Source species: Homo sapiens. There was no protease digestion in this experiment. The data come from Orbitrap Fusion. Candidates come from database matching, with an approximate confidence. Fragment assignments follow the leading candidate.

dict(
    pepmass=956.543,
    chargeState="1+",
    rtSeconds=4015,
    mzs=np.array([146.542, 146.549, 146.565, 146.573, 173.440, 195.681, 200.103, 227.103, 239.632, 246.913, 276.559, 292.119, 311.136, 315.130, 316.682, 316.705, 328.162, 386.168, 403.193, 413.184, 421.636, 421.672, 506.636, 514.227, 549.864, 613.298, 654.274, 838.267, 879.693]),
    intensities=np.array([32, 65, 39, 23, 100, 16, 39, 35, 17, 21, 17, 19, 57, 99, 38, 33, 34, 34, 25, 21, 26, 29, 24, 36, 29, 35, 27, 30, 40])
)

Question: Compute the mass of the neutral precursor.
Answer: Neutral mass: 955.536 Da; formula: (m/z − 1.00728) × 1.

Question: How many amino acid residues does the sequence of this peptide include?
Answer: Residue count: 9.

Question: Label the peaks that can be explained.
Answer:
315.130 b3 +GEQ
386.168 b4 +A
514.227 b5 +Q
613.298 b6 +V

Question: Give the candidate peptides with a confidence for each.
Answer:
  GEQAQVVII (highly likely)

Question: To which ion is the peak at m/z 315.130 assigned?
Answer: The peak at m/z 315.130 comes from b3, that is, the first 3 residues (GEQ), charge 1+.

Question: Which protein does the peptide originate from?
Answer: Clathrin heavy chain 1 (CLTC, Q00610), residues 45 to 53.